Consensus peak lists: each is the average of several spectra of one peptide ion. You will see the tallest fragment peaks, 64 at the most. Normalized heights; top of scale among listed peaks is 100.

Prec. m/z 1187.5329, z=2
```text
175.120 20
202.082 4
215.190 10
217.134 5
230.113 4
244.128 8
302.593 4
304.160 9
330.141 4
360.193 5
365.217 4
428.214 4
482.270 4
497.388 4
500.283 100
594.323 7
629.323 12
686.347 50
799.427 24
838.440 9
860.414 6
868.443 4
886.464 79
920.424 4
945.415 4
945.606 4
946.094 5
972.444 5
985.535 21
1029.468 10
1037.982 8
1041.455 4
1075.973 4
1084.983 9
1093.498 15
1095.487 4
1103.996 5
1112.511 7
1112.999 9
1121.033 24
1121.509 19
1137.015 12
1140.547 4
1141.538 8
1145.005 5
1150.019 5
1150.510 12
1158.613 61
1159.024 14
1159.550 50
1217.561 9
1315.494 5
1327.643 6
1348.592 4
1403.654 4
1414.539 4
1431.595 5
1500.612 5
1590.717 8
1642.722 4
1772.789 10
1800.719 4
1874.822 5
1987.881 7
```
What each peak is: 175.120: y1; 304.160: y2; 500.283: y4; 629.323: y5; 686.347: y6; 799.427: y7; 886.464: y8; 985.535: y9; 202.082: b2; 330.141: b3; 482.270: y4-H2O; 868.443: y8-H2O
ID: SNQNTC(+57.02)INQM(+15.99)PC(-18.01)VSLGEPVER
P(correct): 0.99
Modified residues: carbamidomethylation on C6, oxidation on M10 and dehydration on C12
Chemical formula: C95H156N30O35S3
Calculated mass: 2373.0512 Da
Protein match: DNA-directed RNA polymerase subunit beta (rpoB, P0A8V2)
Location: 759-779
Organism: Escherichia coli
Order not fixed by the main ion series: S1-N2, N4-C12, P18-V19

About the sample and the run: Biological source: Escherichia coli. Fragmented using HCD.